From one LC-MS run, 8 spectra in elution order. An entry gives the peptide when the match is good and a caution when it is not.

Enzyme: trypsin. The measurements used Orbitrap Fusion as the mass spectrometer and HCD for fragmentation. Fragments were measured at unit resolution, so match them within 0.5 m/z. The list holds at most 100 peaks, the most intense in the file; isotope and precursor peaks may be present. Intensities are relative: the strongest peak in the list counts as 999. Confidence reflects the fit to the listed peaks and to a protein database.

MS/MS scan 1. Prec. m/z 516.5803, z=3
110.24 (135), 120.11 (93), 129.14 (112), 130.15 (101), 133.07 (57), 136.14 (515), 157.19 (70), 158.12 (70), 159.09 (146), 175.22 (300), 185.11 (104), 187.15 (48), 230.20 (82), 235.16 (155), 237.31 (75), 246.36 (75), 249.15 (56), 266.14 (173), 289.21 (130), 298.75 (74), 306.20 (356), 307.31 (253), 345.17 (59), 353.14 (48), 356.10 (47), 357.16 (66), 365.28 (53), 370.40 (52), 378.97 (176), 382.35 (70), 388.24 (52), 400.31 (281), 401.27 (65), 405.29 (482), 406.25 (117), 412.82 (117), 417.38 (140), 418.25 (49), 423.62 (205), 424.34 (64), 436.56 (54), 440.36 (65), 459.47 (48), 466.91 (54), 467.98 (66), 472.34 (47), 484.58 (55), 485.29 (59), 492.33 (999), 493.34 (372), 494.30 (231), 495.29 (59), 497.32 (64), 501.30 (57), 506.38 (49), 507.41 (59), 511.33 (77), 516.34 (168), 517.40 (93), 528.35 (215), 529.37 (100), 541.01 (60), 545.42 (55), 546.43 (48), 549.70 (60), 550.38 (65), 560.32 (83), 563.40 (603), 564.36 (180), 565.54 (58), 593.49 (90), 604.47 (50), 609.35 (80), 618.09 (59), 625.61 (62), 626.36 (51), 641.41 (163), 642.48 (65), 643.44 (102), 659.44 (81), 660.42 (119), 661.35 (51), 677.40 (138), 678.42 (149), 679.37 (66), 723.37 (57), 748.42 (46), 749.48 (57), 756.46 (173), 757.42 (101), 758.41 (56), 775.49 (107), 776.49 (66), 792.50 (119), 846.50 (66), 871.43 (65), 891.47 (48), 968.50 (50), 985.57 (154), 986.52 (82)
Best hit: YVHQLDN[Deamidated]NASVMR
Confidence: tentative
Lower-ranked matches: YVHQLDNN[Deamidated]ASVMR (tentative)
The peaks do not settle the modification site.
Labelled peaks (best match):
- imm. H, 110.24
- imm. Y, 136.14
- y1-H2O, 157.19
- y1, 175.22
- a2, 235.16
- y2-NH3, 289.21
- y2, 306.20
- b6++, 378.97
- b3, 400.31
- b3 isotope, 401.27
- y3, 405.29
- y3 isotope, 406.25
- y4, 492.33
- b4, 528.35
- b4 isotope, 529.37
- y5-H2O, 545.42
- y5, 563.40
- y5 isotope, 564.36
- b5, 641.41
- b5 isotope, 642.48
- y11++, 643.44
- y6-H2O, 659.44
- y6-NH3, 660.42
- y6-NH3 isotope, 661.35
- y6, 677.40
- b12-H2O++, 678.42
- b6, 756.46
- b6 isotope, 757.42
- y7, 792.50
- b7, 871.43
- b8, 985.57
- b8 isotope, 986.52

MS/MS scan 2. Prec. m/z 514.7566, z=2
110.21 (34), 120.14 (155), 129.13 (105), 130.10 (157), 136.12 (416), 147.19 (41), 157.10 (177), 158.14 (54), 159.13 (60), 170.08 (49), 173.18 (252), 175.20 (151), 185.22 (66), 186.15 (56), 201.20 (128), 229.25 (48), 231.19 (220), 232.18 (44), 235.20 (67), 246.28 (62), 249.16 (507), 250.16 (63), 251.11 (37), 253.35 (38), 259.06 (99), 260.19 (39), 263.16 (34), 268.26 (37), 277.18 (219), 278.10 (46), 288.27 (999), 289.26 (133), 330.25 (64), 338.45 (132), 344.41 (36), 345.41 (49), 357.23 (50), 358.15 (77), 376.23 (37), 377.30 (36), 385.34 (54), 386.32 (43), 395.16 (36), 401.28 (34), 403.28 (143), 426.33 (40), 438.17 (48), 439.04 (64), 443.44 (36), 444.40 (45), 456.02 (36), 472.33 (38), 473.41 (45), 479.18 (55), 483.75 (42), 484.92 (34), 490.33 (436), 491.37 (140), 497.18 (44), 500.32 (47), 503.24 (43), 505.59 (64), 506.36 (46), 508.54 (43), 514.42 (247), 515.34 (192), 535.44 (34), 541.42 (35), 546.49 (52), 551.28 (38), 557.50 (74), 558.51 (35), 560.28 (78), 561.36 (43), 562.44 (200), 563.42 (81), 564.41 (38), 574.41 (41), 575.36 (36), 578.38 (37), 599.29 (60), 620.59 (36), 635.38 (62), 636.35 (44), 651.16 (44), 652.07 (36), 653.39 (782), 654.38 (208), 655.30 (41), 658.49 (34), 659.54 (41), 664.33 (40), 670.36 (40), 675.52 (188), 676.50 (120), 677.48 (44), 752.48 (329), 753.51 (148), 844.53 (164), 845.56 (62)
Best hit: EFVYSN[Deamidated]LR
Confidence: confident
Labelled peaks:
- imm. F, 120.14
- imm. Y, 136.12
- y1-H2O, 157.10
- y1, 175.20
- a2, 249.16
- b2, 277.18
- y2, 288.27
- b3-H2O, 358.15
- b3, 376.23
- y3, 403.28
- y4-H2O, 472.33
- y4, 490.33
- y4 isotope, 491.37
- y5-H2O, 635.38
- y5, 653.39
- y5 isotope, 654.38
- y6, 752.48
- y6 isotope, 753.51

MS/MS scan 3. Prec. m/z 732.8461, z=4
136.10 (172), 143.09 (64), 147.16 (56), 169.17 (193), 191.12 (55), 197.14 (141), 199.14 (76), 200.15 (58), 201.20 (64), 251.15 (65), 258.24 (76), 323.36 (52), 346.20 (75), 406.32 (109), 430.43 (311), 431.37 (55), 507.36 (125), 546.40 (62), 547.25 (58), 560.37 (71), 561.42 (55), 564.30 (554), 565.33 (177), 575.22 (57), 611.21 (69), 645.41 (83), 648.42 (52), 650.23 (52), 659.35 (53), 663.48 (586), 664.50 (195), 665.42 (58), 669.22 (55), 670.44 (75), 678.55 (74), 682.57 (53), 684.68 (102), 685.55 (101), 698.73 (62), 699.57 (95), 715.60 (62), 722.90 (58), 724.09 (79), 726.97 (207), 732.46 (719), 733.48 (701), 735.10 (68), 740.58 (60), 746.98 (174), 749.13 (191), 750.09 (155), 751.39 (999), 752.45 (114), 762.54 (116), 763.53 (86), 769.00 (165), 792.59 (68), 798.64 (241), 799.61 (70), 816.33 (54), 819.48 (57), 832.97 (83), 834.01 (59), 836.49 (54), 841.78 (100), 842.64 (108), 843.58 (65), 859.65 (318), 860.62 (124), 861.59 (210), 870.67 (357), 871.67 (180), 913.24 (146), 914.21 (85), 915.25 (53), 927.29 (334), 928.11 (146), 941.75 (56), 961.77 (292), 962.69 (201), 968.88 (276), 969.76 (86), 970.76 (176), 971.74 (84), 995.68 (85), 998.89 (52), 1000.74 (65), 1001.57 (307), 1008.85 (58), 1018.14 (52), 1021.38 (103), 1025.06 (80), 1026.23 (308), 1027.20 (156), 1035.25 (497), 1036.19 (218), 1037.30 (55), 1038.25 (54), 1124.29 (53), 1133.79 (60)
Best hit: GEAHDQEFTIHCQVSGLSEPVVGTGSSR at M+1
Confidence: fairly confident
Labelled peaks:
- b2-H2O, 169.17
- b3, 258.24
- y4, 406.32
- y9++, 430.43
- y5, 507.36
- y6-H2O, 546.40
- y6, 564.30
- y6 isotope, 565.33
- y7-H2O, 645.41
- y7, 663.48
- y7 isotope, 664.50
- b13++, 749.13
- y8, 762.54
- b14++, 798.64
- b15-H2O++, 832.97
- b24+++ or b15++, 841.78
- y9, 859.65
- y9 isotope, 860.62
- b16-H2O++, 861.59
- b16++, 870.67
- b17++, 927.29
- b18-H2O++, 961.77
- b18++, 970.76
- b19-H2O++, 1026.23
- b19++, 1035.25

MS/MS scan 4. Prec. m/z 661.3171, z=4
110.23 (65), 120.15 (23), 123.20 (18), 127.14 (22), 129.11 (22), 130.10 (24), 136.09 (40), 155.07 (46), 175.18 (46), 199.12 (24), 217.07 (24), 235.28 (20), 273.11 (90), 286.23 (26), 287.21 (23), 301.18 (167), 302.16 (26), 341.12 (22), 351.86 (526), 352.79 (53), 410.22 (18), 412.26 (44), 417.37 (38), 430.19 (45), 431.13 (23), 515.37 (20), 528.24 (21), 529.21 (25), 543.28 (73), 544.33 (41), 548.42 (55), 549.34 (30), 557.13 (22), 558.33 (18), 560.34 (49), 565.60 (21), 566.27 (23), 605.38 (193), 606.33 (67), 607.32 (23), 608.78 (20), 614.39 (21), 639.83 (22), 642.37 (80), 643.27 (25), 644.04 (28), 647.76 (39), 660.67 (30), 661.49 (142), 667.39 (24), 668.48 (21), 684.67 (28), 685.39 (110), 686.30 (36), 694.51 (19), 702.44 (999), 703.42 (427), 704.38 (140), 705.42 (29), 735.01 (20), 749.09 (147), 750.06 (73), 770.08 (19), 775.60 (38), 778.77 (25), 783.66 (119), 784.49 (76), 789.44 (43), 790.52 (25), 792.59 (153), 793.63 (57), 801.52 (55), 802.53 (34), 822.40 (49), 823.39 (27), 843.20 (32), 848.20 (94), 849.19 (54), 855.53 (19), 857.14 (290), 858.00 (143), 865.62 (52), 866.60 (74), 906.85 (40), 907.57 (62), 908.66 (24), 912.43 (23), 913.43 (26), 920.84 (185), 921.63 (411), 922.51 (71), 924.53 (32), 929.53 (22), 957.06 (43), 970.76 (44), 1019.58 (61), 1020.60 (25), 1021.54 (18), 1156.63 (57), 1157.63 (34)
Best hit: HYEIVFMVHPDQSEQVPGMIER at M+1
Confidence: tentative
Lower-ranked matches: HYEIVFMVHPDQ[Deamidated]SEQVPGMIER (doubtful); HYEIVFMVHPDQSEQ[Deamidated]VPGMIER (doubtful)
Labelled peaks (best match):
- imm. F, 120.15
- imm. Y, 136.09
- y1, 175.18
- a2, 273.11
- y2-H2O, 286.23
- b2, 301.18
- y6++, 351.86
- b3-H2O, 412.26
- y3, 417.37
- b3, 430.19
- b4, 543.28
- y4, 548.42
- y5, 605.38
- y5 isotope, 606.33
- b5, 642.37
- b5 isotope, 643.27
- y6, 702.44
- y6 isotope, 703.42
- b12++, 749.09
- b13-H2O++, 783.66
- b6, 789.44
- b6 isotope, 790.52
- b13++, 792.59
- y7, 801.52
- y7 isotope, 802.53
- b14-H2O++, 848.20
- b14++, 857.14
- b15++, 920.84
- y8, 929.53
- b8, 1019.58
- b8 isotope, 1020.60
- b9, 1156.63
- b9 isotope, 1157.63

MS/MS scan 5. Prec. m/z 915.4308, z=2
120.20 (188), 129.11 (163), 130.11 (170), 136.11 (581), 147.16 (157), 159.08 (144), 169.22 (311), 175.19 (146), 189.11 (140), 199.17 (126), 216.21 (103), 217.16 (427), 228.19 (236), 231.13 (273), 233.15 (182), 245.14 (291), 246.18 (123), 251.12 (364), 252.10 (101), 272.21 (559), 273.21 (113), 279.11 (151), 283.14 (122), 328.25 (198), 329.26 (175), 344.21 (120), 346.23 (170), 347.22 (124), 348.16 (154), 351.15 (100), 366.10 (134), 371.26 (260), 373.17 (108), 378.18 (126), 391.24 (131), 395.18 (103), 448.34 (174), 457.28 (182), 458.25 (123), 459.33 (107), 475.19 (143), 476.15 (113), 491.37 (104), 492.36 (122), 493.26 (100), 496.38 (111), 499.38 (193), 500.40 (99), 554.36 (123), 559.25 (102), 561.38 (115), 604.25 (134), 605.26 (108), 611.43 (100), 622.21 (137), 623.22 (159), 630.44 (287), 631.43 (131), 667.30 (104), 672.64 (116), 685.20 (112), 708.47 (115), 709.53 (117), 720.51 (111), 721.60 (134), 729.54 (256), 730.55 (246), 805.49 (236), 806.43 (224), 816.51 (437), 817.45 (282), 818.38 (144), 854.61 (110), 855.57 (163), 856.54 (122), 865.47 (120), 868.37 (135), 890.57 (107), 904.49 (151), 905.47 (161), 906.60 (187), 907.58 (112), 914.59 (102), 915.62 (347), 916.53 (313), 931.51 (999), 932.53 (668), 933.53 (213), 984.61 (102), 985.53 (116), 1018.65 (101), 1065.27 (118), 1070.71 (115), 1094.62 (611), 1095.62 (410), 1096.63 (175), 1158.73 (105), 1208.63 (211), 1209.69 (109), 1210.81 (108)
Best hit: LMTEFNYN[Deamidated]SVMQVPR
Confidence: fairly confident
Lower-ranked matches: LMTEFNYNSVMQ[Deamidated]VPR (doubtful)
The peaks do not settle the modification site.
Labelled peaks (best match):
- imm. F, 120.20
- imm. Y, 136.11
- y1, 175.19
- a2, 217.16
- b2, 245.14
- y2, 272.21
- b3-H2O, 328.25
- b3, 346.23
- y3, 371.26
- b4-H2O, 457.28
- b4, 475.19
- y4, 499.38
- b5-H2O, 604.25
- b5, 622.21
- y5, 630.44
- y5 isotope, 631.43
- y6, 729.54
- y7, 816.51
- y7 isotope, 817.45
- precursor-H2O++, 906.60
- y8, 931.51
- y8 isotope, 932.53
- y9, 1094.62
- y9 isotope, 1095.62
- y10, 1208.63
- y10 isotope, 1209.69

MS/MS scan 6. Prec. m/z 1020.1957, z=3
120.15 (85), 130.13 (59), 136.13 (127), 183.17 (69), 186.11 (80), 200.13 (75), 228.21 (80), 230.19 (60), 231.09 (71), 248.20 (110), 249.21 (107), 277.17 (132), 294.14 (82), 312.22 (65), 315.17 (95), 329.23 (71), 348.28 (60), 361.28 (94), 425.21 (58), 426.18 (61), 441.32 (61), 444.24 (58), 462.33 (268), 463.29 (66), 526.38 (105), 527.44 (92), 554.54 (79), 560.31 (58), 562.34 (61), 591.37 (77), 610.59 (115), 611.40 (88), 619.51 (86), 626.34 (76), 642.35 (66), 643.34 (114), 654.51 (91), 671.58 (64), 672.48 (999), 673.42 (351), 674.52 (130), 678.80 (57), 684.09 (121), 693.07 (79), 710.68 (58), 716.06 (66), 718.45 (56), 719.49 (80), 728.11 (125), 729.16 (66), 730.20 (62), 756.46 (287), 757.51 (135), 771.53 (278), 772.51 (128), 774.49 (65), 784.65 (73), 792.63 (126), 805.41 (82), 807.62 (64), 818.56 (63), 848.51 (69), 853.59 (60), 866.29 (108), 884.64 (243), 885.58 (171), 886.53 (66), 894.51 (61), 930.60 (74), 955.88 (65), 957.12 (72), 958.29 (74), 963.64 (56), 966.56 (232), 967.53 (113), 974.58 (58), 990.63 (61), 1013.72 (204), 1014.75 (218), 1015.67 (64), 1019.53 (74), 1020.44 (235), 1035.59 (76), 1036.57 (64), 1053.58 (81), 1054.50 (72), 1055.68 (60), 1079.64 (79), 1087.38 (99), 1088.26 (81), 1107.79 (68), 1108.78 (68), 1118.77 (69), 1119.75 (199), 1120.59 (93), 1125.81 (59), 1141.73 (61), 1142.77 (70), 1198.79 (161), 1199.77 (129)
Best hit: YIEVHNPLSTTEAQFEGQEIVPITLTK at M+1
Confidence: fairly confident
Labelled peaks:
- imm. F, 120.15
- y1-NH3, 130.13
- imm. Y, 136.13
- y2-H2O, 230.19
- y2, 248.20
- b2, 277.17
- y3, 361.28
- y4, 462.33
- y4 isotope, 463.29
- b5, 642.35
- y6-H2O, 654.51
- y6, 672.48
- y6 isotope, 673.42
- b13-H2O++, 719.49
- b6, 756.46
- b6 isotope, 757.51
- y7, 771.53
- y7 isotope, 772.51
- b14++, 792.63
- b7, 853.59
- b15++, 866.29
- y8, 884.64
- y8 isotope, 885.58
- b16++, 930.60
- b8, 966.56
- b8 isotope, 967.53
- y9, 1013.72
- b9-H2O, 1035.59
- b9, 1053.58
- y10, 1141.73
- y11, 1198.79
- y11 isotope, 1199.77

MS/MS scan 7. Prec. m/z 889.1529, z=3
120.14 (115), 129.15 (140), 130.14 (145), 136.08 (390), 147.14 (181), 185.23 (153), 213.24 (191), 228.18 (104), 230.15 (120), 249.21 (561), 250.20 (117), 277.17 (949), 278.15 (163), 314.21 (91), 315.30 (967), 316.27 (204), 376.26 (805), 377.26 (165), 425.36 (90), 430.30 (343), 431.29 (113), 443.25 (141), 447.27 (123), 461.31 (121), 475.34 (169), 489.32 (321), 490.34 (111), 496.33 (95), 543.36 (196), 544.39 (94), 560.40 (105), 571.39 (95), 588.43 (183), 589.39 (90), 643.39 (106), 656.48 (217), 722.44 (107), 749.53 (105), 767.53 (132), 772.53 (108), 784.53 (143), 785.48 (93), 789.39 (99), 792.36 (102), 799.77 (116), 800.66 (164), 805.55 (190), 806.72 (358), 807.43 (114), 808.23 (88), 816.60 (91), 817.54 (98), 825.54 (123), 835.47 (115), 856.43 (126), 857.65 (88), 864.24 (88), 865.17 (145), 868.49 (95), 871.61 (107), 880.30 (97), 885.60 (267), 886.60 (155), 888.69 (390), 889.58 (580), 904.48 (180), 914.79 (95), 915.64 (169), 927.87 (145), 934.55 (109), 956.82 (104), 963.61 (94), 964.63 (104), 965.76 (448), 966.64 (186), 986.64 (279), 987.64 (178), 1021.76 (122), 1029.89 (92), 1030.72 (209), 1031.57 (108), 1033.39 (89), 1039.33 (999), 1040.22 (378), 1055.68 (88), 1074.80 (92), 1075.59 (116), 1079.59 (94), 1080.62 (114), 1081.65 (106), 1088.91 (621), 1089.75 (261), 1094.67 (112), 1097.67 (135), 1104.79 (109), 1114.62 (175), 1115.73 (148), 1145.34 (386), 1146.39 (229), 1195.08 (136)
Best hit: LYVLVFTTEKDLQQTTQLLDPAK at M+1
Confidence: tentative
Lower-ranked matches: LYVLVFTTEKDLQ[Deamidated]QTTQLLDPAK (doubtful); LYVLVFTTEKDLQQ[Deamidated]TTQLLDPAK (doubtful)
Labelled peaks (best match):
- imm. F, 120.14
- y1-H2O, 129.15
- y1-NH3, 130.14
- imm. Y, 136.08
- y1, 147.14
- a2, 249.21
- b2, 277.17
- y3, 315.30
- b3, 376.26
- b3 isotope, 377.26
- y4, 430.30
- y4 isotope, 431.29
- b4, 489.32
- b4 isotope, 490.34
- y5, 543.36
- y5 isotope, 544.39
- b5, 588.43
- b5 isotope, 589.39
- y6, 656.48
- y7, 784.53
- y7 isotope, 785.48
- y8-NH3, 868.49
- y8, 885.60
- y8 isotope, 886.60
- y17++, 965.76
- y9, 986.64
- y9 isotope, 987.64
- y18++, 1039.33
- y19++, 1088.91
- y10-NH3, 1097.67
- y10, 1114.62
- y10 isotope, 1115.73
- y20++, 1145.34

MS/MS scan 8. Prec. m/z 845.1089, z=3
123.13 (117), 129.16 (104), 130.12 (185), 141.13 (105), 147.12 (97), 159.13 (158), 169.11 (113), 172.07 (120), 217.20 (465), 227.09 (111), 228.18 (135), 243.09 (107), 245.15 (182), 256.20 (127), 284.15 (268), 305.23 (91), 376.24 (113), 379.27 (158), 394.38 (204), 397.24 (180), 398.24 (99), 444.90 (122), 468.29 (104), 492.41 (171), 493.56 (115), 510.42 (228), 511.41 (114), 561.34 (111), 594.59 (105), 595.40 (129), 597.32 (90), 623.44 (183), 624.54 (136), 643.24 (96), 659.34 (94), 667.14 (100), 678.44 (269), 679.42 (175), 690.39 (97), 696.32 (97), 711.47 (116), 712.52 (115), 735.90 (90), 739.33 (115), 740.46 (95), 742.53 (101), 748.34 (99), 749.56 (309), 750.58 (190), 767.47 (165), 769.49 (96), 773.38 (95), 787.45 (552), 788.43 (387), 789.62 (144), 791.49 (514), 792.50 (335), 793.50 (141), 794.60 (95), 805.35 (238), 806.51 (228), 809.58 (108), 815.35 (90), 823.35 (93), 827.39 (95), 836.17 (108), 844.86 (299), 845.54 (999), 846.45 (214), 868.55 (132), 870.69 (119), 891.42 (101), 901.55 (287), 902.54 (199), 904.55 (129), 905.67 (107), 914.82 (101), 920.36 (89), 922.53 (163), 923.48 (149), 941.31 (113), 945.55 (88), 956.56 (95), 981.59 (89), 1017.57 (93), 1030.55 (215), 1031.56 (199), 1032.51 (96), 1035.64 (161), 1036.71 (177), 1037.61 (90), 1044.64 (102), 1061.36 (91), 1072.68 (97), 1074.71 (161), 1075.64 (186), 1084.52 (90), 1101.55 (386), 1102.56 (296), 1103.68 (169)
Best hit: MIPAPLLGEIPWLAENPENAATGK at M+1
Confidence: leaning
Lower-ranked matches: MIPAPLLGEIPWLAEN[Deamidated]PENAATGK (doubtful)
A deamidated peptide is hard to tell from a heavier isotope of the unmodified one.
Labelled peaks (best match):
- y1-H2O, 129.16
- y1, 147.12
- imm. W, 159.13
- a2, 217.20
- b2, 245.15
- y3, 305.23
- y4, 376.24
- y8++, 394.38
- b5, 510.42
- y6, 561.34
- a6, 595.40
- b6, 623.44
- y7, 690.39
- y14++, 749.56
- y8-H2O, 769.49
- y8, 787.45
- y16++, 870.69
- y9, 901.55
- y9 isotope, 902.54
- b9-H2O, 904.55
- b9, 922.53
- y10, 1030.55
- b10, 1035.64
- y11-NH3, 1084.52
- y11, 1101.55
- y11 isotope, 1102.56